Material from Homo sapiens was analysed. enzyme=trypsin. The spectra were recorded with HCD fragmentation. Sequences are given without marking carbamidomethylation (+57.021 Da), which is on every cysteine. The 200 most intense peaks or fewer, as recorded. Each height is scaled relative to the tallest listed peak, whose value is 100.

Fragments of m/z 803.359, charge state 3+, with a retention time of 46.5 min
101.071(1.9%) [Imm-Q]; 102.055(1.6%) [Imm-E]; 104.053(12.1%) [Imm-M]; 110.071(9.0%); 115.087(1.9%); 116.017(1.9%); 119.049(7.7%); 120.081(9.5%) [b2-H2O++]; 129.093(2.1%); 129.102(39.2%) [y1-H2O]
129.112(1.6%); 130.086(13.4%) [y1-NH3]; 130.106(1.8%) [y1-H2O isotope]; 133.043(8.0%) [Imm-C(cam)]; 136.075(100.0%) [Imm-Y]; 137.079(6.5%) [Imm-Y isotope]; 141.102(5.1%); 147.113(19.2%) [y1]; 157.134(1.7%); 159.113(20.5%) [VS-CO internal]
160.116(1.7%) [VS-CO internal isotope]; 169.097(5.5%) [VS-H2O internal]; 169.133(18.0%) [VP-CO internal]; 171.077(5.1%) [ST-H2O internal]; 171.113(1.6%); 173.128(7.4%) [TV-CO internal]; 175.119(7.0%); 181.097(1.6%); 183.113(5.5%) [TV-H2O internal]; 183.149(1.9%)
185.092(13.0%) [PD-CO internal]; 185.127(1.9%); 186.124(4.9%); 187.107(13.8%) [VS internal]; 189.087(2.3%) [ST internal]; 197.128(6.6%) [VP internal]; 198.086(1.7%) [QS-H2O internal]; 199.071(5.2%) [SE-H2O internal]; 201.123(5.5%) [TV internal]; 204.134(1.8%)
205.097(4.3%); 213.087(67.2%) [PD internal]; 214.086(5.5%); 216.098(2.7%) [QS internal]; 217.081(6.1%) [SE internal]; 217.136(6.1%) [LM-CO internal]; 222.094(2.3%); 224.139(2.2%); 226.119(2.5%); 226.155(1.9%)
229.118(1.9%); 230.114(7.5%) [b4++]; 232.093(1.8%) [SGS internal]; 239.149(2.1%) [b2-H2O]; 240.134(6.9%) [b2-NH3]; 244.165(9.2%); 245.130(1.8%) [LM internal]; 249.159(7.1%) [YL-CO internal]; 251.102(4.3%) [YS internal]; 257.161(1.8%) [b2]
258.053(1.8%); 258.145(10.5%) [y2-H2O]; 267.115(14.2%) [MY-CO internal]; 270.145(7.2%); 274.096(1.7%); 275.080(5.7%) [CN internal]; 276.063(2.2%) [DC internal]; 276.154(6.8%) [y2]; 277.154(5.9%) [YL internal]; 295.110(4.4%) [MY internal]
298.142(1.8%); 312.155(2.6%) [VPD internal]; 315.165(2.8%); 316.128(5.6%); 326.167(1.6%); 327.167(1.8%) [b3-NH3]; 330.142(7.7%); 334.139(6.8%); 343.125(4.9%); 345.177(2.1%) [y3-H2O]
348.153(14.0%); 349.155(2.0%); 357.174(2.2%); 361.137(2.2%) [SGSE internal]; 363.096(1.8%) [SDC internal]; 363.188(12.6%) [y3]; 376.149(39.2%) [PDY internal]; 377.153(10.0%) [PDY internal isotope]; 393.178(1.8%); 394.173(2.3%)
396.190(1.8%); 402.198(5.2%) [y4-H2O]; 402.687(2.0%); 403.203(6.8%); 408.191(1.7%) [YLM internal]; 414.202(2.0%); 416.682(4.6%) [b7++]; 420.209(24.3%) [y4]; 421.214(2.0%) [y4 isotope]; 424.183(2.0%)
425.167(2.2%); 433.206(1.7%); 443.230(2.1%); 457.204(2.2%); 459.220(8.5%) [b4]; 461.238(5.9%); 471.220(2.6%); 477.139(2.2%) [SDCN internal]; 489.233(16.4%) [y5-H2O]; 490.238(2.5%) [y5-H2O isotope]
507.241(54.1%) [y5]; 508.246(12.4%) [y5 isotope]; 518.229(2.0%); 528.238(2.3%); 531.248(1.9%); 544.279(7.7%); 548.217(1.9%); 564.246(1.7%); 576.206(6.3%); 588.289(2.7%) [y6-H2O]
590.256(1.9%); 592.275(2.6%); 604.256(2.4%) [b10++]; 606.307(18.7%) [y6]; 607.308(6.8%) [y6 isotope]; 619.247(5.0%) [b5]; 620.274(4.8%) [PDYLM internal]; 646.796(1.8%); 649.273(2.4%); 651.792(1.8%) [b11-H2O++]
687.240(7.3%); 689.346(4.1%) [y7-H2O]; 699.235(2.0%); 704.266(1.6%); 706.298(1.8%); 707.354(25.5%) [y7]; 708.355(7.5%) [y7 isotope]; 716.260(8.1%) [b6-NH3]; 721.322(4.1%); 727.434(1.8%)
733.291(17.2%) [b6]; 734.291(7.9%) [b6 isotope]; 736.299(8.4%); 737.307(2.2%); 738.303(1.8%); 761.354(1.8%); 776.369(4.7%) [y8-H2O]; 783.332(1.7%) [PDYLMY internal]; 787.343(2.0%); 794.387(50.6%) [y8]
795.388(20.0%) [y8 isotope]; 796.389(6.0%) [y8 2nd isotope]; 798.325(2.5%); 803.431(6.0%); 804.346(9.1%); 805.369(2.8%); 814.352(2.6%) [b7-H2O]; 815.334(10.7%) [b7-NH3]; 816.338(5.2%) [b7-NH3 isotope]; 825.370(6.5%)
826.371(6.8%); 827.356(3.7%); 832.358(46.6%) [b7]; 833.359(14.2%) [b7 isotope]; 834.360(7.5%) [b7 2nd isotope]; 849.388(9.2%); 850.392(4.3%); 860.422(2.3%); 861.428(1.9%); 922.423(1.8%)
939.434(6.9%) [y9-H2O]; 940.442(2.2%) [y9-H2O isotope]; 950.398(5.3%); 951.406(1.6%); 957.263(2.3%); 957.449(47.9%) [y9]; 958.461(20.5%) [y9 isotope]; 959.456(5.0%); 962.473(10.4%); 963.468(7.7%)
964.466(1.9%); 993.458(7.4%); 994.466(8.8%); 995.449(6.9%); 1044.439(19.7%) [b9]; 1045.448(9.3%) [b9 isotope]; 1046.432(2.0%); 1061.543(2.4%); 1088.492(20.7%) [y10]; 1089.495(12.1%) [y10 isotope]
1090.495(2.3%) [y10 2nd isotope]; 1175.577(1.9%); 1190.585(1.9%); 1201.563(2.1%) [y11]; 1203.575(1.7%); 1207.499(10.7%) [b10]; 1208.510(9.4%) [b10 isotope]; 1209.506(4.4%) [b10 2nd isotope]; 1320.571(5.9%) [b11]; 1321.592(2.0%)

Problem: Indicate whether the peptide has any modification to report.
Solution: Nope.

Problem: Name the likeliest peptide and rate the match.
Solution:
1) KQSDCNVPDYLMYSTVSGSEK (prob. 0.99)